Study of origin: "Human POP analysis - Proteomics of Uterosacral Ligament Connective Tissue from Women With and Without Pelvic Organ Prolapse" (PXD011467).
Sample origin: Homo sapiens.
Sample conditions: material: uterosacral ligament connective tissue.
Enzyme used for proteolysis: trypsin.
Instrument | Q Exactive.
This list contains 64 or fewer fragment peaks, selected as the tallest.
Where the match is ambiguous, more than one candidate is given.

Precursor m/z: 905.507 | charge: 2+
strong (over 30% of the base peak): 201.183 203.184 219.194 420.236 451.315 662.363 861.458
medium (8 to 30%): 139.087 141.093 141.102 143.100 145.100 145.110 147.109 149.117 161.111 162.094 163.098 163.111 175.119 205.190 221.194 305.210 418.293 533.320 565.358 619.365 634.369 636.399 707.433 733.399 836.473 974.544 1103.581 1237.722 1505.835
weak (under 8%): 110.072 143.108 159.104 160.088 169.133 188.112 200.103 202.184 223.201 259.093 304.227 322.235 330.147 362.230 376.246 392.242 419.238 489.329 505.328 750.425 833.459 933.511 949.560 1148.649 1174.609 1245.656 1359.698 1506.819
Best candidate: (itraq8)-DLEAQIEAANK(itraq8) - 0.99
PTMs: an iTRAQ 8-plex tag on the N-terminus and an iTRAQ 8-plex tag on K11
Calculated monoisotopic mass: 1809.0094 Da
Matched intensity: 46%
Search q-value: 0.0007
Protein: Myosin-10 (MYH10, P35580)
Residues: 1628-1638
Taxon: Homo sapiens
Precursor neutral mass: 1808.999 Da
Stretches of unproven order: none
Peak assignments: 200.103 [int AQ] | 305.210 [tag ion] | 392.242 [a1] | 420.236 [b1] | 451.315 [y1] | 505.328 [a2] | 533.320 [b2] | 565.358 [y2] | 619.365 [y3-17] | 634.369 [a3] | 636.399 [y3] | 662.363 [b3] | 707.433 [y4] | 733.399 [b4] | 833.459 [a5] | 836.473 [y5] | 861.458 [b5] | 949.560 [y6] | 974.544 [b6] | 1103.581 [b7] | 1148.649 [y8] | 1174.609 [b8] | 1245.656 [b9] | 1359.698 [b10]